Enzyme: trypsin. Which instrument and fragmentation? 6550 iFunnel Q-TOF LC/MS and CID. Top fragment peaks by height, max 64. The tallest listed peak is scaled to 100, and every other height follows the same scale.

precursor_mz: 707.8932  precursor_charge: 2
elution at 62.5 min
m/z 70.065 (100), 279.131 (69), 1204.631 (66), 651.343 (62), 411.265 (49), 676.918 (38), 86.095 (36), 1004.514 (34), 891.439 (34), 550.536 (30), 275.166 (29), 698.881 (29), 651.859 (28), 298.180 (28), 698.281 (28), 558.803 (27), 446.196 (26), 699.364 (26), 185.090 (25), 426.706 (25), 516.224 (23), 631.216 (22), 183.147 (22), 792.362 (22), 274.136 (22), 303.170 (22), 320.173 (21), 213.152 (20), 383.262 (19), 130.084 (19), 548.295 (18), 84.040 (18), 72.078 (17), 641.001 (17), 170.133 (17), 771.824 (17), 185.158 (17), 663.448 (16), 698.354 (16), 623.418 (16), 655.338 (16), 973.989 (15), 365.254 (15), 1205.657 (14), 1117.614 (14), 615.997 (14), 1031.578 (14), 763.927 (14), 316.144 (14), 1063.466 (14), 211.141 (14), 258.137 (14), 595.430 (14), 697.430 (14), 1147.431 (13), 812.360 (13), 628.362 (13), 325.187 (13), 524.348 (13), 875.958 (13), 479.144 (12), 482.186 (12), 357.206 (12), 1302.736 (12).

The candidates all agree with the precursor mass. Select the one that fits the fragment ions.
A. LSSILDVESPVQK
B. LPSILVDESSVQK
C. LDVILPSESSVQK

Candidate B, LPSILVDESSVQK.

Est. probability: 0.99
Fragment annotation:
- 70.065: P immonium
- 1204.631: y11
- 651.343: y12^2
- 411.265: b4
- 86.095: L/I immonium
- 1004.514: y9
- 891.439: y8
- 275.166: y2
- 698.881: prec-H2O^2
- 298.180: b3
- 699.364: prec-NH3^2
- 185.090: int. PS
- 183.147: a2
- 792.362: y7
- 274.136: int. SSV
- 383.262: a4
- 130.084: y1-NH3
- 548.295: y5
- 72.078: V immonium
- 623.418: b6
- 1117.614: y10
- 211.141: b2
- 524.348: b5
- 357.206: y3-NH3